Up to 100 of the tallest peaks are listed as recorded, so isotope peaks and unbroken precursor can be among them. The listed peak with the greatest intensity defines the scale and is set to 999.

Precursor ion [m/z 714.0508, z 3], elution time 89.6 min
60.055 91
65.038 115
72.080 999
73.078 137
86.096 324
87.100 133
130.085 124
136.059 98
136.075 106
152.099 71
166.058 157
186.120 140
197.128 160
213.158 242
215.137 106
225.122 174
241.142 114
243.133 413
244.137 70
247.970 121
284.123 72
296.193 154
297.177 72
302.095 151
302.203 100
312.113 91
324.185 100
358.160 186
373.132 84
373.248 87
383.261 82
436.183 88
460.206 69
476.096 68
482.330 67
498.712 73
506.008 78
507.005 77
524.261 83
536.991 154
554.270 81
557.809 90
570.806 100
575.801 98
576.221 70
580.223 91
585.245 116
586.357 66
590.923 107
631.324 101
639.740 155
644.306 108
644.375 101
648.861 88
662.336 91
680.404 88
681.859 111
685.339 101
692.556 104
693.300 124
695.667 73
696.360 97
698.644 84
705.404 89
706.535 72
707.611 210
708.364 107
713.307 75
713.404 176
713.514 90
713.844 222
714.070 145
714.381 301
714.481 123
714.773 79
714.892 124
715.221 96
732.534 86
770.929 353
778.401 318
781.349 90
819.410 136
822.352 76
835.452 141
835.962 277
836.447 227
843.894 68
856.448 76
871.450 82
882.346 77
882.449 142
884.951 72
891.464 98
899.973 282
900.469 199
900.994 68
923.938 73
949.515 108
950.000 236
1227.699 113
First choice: ELVEELAELEKVDNPTAIK
P(correct): 90%
Formula: C94H158N22O34 | Matched intensity: 28% | Cleavages seen: 6 of 18 | From protein: DNA-directed RNA polymerase subunit Rpo4 (rpoF, I3R876) | Residues: 61-79 | Taxon: Haloferax mediterranei | Neutral mass: 2139.131 Da | Order not shown by the fragments: E1-L2, L6-E8, E10-K19
Ions assigned:
mz,ion
72.080,Imm-V
86.096,Imm-L/I
130.085,y1-NH3
215.137,a2
225.122,b2-H2O
243.133,b2
244.137,b2 13C
358.160,internal-VEE
557.809,y10 2+
770.929,y14 2+
835.452,y15 2+
891.464,y16-NH3 2+
899.973,y16 2+
900.469,y16 2+ 13C
949.515,y17 2+
1227.699,y11

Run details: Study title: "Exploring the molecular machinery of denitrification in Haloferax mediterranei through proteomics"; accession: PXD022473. The sample originates from Haloferax mediterranei ATCC 33500. Sample conditions: strain: R-4 (ATCC 33500); material: membrane fraction (detergent micelles); genotype: wild type; treatment: anaerobic with 50 mM nitrate (denitrifying); time: 6 days anaerobic incubation; medium: 20% salt water with 0.5% yeast extract; extract: Triton X-100 solubilised membrane proteins; method: reversed-phase peptide LC, positive ESI QTOF, Auto MS/MS. Protein cleavage by trypsin. Note that fragmentation was by CID.